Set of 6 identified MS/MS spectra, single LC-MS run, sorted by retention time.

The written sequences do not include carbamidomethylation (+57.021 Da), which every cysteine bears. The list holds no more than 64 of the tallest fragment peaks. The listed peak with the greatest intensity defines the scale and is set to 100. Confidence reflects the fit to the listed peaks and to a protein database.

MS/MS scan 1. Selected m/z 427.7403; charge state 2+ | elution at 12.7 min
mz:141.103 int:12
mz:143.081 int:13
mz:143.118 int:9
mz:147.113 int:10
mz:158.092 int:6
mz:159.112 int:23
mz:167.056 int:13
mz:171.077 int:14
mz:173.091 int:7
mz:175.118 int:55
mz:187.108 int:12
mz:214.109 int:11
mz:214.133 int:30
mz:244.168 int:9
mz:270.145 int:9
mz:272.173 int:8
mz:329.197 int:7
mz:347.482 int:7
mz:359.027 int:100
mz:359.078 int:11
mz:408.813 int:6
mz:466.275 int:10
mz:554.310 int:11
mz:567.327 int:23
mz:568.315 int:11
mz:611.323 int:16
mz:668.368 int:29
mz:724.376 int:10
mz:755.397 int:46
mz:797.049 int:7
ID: VSTTYKR (confidence 99%)
Protein: Pyruvate kinase (pyk, P9WKE5)
Taxon: Mycobacterium tuberculosis
Stretches of unproven order: Y5-K6
Peak assignments:
mz:141.103 int:12 unknown
mz:143.081 int:13 unknown
mz:143.118 int:9 unknown
mz:147.113 int:10 unknown
mz:158.092 int:6 y(1)-NH3
mz:159.112 int:23 a(2)
mz:167.056 int:13 unknown
mz:171.077 int:14 unknown
mz:173.091 int:7 unknown
mz:175.118 int:55 y(1)
mz:187.108 int:12 b(2)
mz:214.109 int:11 unknown
mz:214.133 int:30 unknown
mz:244.168 int:9 unknown
mz:270.145 int:9 b(3)-H2O
mz:272.173 int:8 unknown
mz:329.197 int:7 unknown
mz:347.482 int:7 unknown
mz:359.027 int:100 unknown
mz:359.078 int:11 unknown
mz:408.813 int:6 unknown
mz:466.275 int:10 y(3)
mz:554.310 int:11 unknown
mz:567.327 int:23 y(4)
mz:568.315 int:11 unknown
mz:611.323 int:16 unknown
mz:668.368 int:29 y(5)
mz:724.376 int:10 unknown
mz:755.397 int:46 y(6)
mz:797.049 int:7 unknown

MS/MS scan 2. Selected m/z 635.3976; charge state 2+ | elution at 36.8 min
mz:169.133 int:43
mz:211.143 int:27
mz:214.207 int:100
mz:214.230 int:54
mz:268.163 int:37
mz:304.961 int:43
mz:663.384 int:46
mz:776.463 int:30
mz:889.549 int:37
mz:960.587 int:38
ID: IPVALLTTTGRK (confidence 90%)
Protein: Deazaflavin-dependent nitroreductase (ddn, P9WP15)
Taxon: Mycobacterium tuberculosis
Stretches of unproven order: I1-P2, T7-K12
Peak assignments:
mz:169.133 int:43 unknown
mz:211.143 int:27 b(2)
mz:214.207 int:100 unknown
mz:214.230 int:54 unknown
mz:268.163 int:37 unknown
mz:304.961 int:43 unknown
mz:663.384 int:46 y(6)
mz:776.463 int:30 y(7)
mz:889.549 int:37 y(8)
mz:960.587 int:38 y(9)

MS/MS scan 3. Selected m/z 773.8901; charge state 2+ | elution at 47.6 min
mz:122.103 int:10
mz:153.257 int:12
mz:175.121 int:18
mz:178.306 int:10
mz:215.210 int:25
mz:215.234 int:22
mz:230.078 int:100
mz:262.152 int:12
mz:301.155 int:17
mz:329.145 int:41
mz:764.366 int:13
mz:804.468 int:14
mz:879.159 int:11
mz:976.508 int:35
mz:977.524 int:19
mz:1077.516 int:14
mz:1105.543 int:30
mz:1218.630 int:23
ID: DNVLEGDTGASLLSR (confidence 99%)
Stretches of unproven order: D1-N2, G6-D7, T8-L13
Peak assignments:
mz:122.103 int:10 unknown
mz:153.257 int:12 unknown
mz:175.121 int:18 y(1)
mz:178.306 int:10 unknown
mz:215.210 int:25 unknown
mz:215.234 int:22 unknown
mz:230.078 int:100 b(2)
mz:262.152 int:12 y(2)
mz:301.155 int:17 a(3)
mz:329.145 int:41 b(3)
mz:764.366 int:13 unknown
mz:804.468 int:14 y(8)
mz:879.159 int:11 unknown
mz:976.508 int:35 y(10)
mz:977.524 int:19 unknown
mz:1077.516 int:14 unknown
mz:1105.543 int:30 y(11)
mz:1218.630 int:23 y(12)

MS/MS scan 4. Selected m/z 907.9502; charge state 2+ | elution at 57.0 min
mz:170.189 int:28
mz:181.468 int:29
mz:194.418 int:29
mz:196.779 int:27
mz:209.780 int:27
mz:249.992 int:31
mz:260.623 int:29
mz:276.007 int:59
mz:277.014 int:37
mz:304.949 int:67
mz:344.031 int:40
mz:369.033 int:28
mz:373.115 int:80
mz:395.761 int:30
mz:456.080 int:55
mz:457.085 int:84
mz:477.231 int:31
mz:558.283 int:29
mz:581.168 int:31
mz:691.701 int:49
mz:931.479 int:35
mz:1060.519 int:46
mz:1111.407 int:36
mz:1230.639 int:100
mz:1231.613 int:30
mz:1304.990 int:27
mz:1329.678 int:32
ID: LPCDVGLEGDDTIVVGR (confidence 90%)
Protein: Glyceraldehyde-3-phosphate dehydrogenase (gap, P9WN83)
Taxon: Mycobacterium tuberculosis
Stretches of unproven order: L1-D4, G6-L7, G9-R17
Peak assignments:
mz:170.189 int:28 unknown
mz:181.468 int:29 unknown
mz:194.418 int:29 unknown
mz:196.779 int:27 unknown
mz:209.780 int:27 unknown
mz:249.992 int:31 unknown
mz:260.623 int:29 unknown
mz:276.007 int:59 unknown
mz:277.014 int:37 unknown
mz:304.949 int:67 unknown
mz:344.031 int:40 unknown
mz:369.033 int:28 unknown
mz:373.115 int:80 unknown
mz:395.761 int:30 unknown
mz:456.080 int:55 unknown
mz:457.085 int:84 unknown
mz:477.231 int:31 unknown
mz:558.283 int:29 unknown
mz:581.168 int:31 unknown
mz:691.701 int:49 unknown
mz:931.479 int:35 y(9)
mz:1060.519 int:46 y(10)
mz:1111.407 int:36 unknown
mz:1230.639 int:100 y(12)
mz:1231.613 int:30 unknown
mz:1304.990 int:27 unknown
mz:1329.678 int:32 y(13)

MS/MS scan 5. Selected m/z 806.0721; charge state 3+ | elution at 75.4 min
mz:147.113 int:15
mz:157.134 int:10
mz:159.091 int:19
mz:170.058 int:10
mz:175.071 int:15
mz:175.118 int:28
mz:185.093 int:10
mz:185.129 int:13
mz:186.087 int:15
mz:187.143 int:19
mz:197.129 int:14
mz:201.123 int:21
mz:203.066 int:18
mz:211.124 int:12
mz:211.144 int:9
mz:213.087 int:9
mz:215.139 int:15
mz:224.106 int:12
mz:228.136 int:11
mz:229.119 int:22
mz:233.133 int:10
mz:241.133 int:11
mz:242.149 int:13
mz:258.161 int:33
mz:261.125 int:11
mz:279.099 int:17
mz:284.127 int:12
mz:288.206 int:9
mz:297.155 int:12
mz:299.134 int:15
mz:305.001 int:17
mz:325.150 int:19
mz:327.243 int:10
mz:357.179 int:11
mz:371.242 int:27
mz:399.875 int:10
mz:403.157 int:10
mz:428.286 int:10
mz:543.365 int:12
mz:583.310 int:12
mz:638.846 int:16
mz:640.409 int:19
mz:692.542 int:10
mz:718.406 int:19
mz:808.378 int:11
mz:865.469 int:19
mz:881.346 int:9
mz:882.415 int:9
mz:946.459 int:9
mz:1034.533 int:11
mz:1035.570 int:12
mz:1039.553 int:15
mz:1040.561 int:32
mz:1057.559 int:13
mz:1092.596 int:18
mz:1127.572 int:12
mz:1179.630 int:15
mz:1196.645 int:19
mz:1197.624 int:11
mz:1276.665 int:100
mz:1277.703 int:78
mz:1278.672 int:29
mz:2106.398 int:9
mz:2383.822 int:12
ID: SDYDGFTLAGIPSGGLFSGAEVKK (confidence 90%)
Protein: Probable lipoprotein aminopeptidase LpqL (lpqL, P96264)
Taxon: Mycobacterium tuberculosis
Stretches of unproven order: S1-D2, Y3-I11, G15-L16, S18-K23
Peak assignments:
mz:147.113 int:15 y(1)
mz:157.134 int:10 unknown
mz:159.091 int:19 unknown
mz:170.058 int:10 unknown
mz:175.071 int:15 a(2)
mz:175.118 int:28 unknown
mz:185.093 int:10 unknown
mz:185.129 int:13 unknown
mz:186.087 int:15 unknown
mz:187.143 int:19 unknown
mz:197.129 int:14 unknown
mz:201.123 int:21 unknown
mz:203.066 int:18 b(2)
mz:211.124 int:12 unknown
mz:211.144 int:9 unknown
mz:213.087 int:9 unknown
mz:215.139 int:15 unknown
mz:224.106 int:12 unknown
mz:228.136 int:11 unknown
mz:229.119 int:22 unknown
mz:233.133 int:10 unknown
mz:241.133 int:11 unknown
mz:242.149 int:13 internal LAG
mz:258.161 int:33 unknown
mz:261.125 int:11 unknown
mz:279.099 int:17 unknown
mz:284.127 int:12 unknown
mz:288.206 int:9 unknown
mz:297.155 int:12 unknown
mz:299.134 int:15 internal PSGG
mz:305.001 int:17 unknown
mz:325.150 int:19 unknown
mz:327.243 int:10 unknown
mz:357.179 int:11 unknown
mz:371.242 int:27 unknown
mz:399.875 int:10 unknown
mz:403.157 int:10 unknown
mz:428.286 int:10 unknown
mz:543.365 int:12 unknown
mz:583.310 int:12 unknown
mz:638.846 int:16 y(13)++
mz:640.409 int:19 unknown
mz:692.542 int:10 unknown
mz:718.406 int:19 y(7)
mz:808.378 int:11 unknown
mz:865.469 int:19 y(8)
mz:881.346 int:9 b(8)-H2O
mz:882.415 int:9 unknown
mz:946.459 int:9 unknown
mz:1034.533 int:11 unknown
mz:1035.570 int:12 y(10)
mz:1039.553 int:15 unknown
mz:1040.561 int:32 unknown
mz:1057.559 int:13 unknown
mz:1092.596 int:18 y(11)
mz:1127.572 int:12 unknown
mz:1179.630 int:15 y(12)
mz:1196.645 int:19 unknown
mz:1197.624 int:11 unknown
mz:1276.665 int:100 y(13)
mz:1277.703 int:78 unknown
mz:1278.672 int:29 unknown
mz:2106.398 int:9 unknown
mz:2383.822 int:12 unknown

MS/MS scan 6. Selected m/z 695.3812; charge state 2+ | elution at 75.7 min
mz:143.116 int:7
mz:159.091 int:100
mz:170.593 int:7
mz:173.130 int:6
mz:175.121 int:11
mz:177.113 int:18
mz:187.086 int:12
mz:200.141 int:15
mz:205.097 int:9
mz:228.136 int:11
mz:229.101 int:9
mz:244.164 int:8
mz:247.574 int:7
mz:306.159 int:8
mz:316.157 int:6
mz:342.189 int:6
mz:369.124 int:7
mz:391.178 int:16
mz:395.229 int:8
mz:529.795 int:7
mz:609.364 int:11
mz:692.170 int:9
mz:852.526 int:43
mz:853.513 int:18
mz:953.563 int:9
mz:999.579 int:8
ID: GFWFPPTVLTPK (confidence 90%)
Protein: Putative succinate-semialdehyde dehydrogenase [NADP(+)] 2 (aldC, A0A0T9EZD9)
Taxon: Mycobacterium tuberculosis
Stretches of unproven order: G1-F2, P5-T10, P11-K12
Peak assignments:
mz:143.116 int:7 unknown
mz:159.091 int:100 imm(W)
mz:170.593 int:7 unknown
mz:173.130 int:6 unknown
mz:175.121 int:11 unknown
mz:177.113 int:18 unknown
mz:187.086 int:12 b(2)-H2O
mz:200.141 int:15 unknown
mz:205.097 int:9 b(2)
mz:228.136 int:11 unknown
mz:229.101 int:9 unknown
mz:244.164 int:8 y(2)
mz:247.574 int:7 unknown
mz:306.159 int:8 unknown
mz:316.157 int:6 unknown
mz:342.189 int:6 unknown
mz:369.124 int:7 unknown
mz:391.178 int:16 b(3)
mz:395.229 int:8 internal PPTV
mz:529.795 int:7 unknown
mz:609.364 int:11 internal PPTVLT
mz:692.170 int:9 unknown
mz:852.526 int:43 y(8)
mz:853.513 int:18 unknown
mz:953.563 int:9 unknown
mz:999.579 int:8 y(9)

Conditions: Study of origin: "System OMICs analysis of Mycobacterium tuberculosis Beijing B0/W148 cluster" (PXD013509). The sample comes from Mycobacterium tuberculosis. The proteins had been digested by trypsin. These spectra were measured on Q Exactive.